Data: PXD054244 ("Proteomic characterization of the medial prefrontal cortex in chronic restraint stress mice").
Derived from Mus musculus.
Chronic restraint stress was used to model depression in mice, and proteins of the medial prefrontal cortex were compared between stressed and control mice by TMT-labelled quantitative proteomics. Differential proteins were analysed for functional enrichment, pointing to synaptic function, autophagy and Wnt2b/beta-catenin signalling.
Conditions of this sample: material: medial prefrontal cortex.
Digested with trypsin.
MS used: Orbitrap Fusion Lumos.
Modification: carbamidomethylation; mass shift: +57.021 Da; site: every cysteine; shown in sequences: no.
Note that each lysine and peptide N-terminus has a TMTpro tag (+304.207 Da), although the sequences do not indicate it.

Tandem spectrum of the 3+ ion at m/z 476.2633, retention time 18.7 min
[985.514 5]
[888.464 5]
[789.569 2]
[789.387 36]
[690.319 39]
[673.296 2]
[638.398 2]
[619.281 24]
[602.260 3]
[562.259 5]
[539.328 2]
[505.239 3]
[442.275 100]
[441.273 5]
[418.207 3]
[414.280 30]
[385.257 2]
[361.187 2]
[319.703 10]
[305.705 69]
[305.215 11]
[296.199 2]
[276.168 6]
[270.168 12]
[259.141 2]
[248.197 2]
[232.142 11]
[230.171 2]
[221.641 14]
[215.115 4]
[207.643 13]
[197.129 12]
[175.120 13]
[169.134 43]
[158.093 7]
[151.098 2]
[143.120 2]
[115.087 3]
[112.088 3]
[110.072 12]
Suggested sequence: HPVVAGGSGEGR - high
Molecular formula: C54[13C]7H100N18[15N]2O19
Monoisotopic mass: 1425.7649 Da
Precursor error: +2.2 ppm
Explained intensity: 79%
Organism: Mus musculus
Stretches of unproven order: none
Ion assignments:
110.072 → imm H
112.088 → imm R-NH3
158.093 → y1-NH3
169.134 → PV-CO internal
175.120 → y1
197.129 → PV internal
215.115 → y2-NH3
221.641 → b1 2+
232.142 → y2
270.168 → b2 2+
296.199 → PVV internal
305.215 → tag ion
319.703 → b3 2+
361.187 → y3
414.280 → a1
418.207 → y4
442.275 → b1
505.239 → y5
539.328 → b2
562.259 → y6
602.260 → y7-NH3
619.281 → y7
638.398 → b3
673.296 → y8-NH3
690.319 → y8
789.387 → y9
888.464 → y10
985.514 → y11